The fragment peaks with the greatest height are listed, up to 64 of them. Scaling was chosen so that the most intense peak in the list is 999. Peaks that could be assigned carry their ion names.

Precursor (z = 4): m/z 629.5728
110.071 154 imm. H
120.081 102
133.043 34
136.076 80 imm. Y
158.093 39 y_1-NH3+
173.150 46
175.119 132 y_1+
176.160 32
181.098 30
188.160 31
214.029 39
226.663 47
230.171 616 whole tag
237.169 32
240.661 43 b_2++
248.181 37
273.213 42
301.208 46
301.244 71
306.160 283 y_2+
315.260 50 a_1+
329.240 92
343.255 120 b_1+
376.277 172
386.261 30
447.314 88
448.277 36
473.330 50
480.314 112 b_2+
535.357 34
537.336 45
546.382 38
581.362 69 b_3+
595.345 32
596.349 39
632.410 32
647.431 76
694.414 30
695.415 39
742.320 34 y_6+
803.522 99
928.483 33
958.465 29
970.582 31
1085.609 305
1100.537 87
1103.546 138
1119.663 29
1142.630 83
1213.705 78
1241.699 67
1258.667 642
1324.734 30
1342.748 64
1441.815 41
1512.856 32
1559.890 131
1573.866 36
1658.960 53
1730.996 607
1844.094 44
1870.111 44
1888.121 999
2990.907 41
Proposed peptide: [+229.1629]-IHTPM[+15.9949]EYK[+229.1629]GELASYDMR
Confidence in the match: 90%
Modifications: a TMT 6/10/11-plex tag on the N-terminus, oxidation on M5 and a TMT 6/10/11-plex tag on K8
Elemental formula: C105[13C]8H177N25[15N]2O33S2
Mass error: -1.3 ppm
Explained intensity: 25%
Species: Homo sapiens
Precursor neutral mass: 2514.262 Da
Residues whose order the peaks leave open: P4-L11, A12-D15

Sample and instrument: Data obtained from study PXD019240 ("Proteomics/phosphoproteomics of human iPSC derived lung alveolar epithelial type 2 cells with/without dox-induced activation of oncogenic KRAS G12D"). The biological source of the sample is Homo sapiens. Sample details: strain: iPSC line with NKX2-1 GFP and SFTPC tdTomato reporters; material: iPSC-derived alveolar epithelial type 2 cells; genotype: doxycycline-inducible KRAS G12D in AAVS1; extract: whole proteome; tmt mix: doxycycline vs vehicle. Proteolysis: trypsin. Instrument used: Q Exactive HF-X. Fragments with a clear isotope pattern were recalculated as singly charged ions.